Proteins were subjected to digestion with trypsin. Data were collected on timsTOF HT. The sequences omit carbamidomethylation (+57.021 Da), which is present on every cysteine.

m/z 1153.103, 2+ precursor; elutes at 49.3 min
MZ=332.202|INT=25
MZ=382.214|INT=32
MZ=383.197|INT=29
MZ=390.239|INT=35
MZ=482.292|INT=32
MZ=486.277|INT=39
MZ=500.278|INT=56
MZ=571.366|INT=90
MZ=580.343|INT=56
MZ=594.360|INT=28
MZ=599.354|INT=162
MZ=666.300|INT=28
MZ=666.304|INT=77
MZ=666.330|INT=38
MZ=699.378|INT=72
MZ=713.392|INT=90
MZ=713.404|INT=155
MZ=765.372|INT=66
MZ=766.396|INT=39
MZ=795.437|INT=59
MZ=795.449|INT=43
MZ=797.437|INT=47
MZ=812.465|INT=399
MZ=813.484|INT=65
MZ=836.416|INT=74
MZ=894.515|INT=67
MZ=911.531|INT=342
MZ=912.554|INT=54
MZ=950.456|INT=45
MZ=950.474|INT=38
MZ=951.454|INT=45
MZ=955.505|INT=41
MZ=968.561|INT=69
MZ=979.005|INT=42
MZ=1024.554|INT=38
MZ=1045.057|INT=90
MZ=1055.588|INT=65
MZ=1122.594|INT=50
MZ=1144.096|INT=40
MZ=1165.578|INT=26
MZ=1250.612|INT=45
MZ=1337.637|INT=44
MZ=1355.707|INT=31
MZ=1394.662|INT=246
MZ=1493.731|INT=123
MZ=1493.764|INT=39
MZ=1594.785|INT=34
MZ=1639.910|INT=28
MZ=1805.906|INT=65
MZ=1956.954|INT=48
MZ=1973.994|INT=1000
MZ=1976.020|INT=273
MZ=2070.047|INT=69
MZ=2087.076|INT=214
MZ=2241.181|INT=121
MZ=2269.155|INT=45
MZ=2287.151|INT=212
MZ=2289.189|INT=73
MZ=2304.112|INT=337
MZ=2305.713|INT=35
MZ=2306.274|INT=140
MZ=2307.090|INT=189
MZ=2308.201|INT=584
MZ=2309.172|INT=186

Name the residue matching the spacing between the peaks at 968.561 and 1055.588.
Gap 87.027: serine (S), residue mass 87.032.

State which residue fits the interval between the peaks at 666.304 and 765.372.
They sit 99.068 apart, and that matches valine (V) (residue mass 99.068).

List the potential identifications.
FALPAVNVVGSSNVNAVM[Oxidation]ETAAK
Match probability: 99%

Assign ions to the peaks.
332.202 -> b3, 390.239 -> y4, 500.278 -> b5, 580.343 -> PAVNVV internal, 599.354 -> b6, 666.304 -> y6, 713.404 -> b7, 765.372 -> y7, 795.437 -> b8-NH3, 812.465 -> b8, 836.416 -> y8, 894.515 -> b9-NH3, 911.531 -> b9, 950.456 -> y9, 951.454 -> y9 M+1, 968.561 -> b10, 979.005 -> y20-NH3^2, 1055.588 -> b11, 1144.096 -> prec-H2O^2, 1250.612 -> y12, 1337.637 -> y13, 1355.707 -> b14, 1394.662 -> y14, 1493.731 -> y15, 1639.910 -> b17, 1805.906 -> y18, 1956.954 -> y20-NH3, 1973.994 -> y20, 2070.047 -> b21-H2O, 2087.076 -> y21

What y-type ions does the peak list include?
y4, y6, y7, y8, y9, y12, y13, y14, y15, y18, y20 and y21.

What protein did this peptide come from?
Fructose-bisphosphate aldolase (D1632_02470, A0A3M7LDN2), residues 27 to 49; the same sequence is also encoded elsewhere (other genes: 1).

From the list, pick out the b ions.
b3, b5, b6, b7, b8, b9, b10, b11, b14 and b17.